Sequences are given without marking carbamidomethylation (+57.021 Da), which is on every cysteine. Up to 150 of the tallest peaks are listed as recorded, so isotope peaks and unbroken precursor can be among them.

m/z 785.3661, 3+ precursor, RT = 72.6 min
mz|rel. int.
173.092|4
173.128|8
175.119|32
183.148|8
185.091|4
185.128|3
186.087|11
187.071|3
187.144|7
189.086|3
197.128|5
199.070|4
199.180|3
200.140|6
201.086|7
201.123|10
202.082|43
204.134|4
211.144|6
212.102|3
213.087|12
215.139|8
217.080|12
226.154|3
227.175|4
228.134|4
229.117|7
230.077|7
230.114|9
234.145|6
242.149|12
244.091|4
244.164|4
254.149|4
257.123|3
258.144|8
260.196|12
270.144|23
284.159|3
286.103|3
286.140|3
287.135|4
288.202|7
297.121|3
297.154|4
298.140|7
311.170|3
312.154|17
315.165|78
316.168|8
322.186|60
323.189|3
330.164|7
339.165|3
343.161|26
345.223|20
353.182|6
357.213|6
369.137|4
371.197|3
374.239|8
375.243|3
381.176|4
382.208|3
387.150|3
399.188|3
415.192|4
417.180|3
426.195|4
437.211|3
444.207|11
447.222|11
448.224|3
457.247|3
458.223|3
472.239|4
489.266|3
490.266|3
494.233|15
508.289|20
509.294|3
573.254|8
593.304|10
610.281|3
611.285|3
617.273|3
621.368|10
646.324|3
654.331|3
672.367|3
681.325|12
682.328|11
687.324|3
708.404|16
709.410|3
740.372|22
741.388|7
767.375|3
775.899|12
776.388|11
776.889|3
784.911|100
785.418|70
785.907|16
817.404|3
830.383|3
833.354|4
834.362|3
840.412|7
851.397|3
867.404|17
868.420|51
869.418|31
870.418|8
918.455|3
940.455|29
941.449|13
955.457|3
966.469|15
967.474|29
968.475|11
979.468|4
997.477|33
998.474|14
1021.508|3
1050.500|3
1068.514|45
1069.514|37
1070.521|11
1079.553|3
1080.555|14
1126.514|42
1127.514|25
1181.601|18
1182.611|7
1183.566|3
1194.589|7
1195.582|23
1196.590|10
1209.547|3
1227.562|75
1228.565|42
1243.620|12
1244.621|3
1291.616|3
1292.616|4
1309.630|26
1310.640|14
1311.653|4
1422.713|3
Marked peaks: y1 +R 175.119; y2 +I 288.202; y3 +G 345.223; y4 +Y 508.289; y5 +L 621.368; y6 +S 708.404; y7 +C 868.420; y8 +E 997.477; y9 +A 1068.514; y10 +L 1181.601; y11 +Q 1309.630; b2 +DT 217.080; b3 +I 330.164; b4 +Q 458.223; b5 +D 573.254; y7-NH3 851.397; y8-H2O 979.468; y9-H2O 1050.500; y11-NH3 1292.616; y11-H2O(2+) 646.324; b2-H2O 199.070; b3-H2O 312.154; a2 189.086; int(TGQ) 287.135; int(TGQQ) 415.192; y4 M+1 509.294; y6 M+1 709.410; y7 M+1 869.418; y7 M+2 870.418; y8 M+1 998.474; y9 M+1 1069.514; y9 M+2 1070.521; y10 M+1 1182.611; y11 M+1 1310.640; y11 M+2 1311.653
Candidate sequences: {"DTIQDWTGQQLAECSLYGIR": "90%"}
Theoretical neutral mass: 2353.1009 Da
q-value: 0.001
Source protein: Uncharacterized protein (PTTT1_LOCUS36188, A0A8J9X789)
Location: 22-41
Protein's organism: Phaeodactylum tricornutum
Observed mass: 2353.076 Da
Residues whose order the peaks leave open: D1-T2, W6-Q9

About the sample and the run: The sample is from Phaeodactylum tricornutum. Protease used: trypsin. Data acquired on Q Exactive Plus.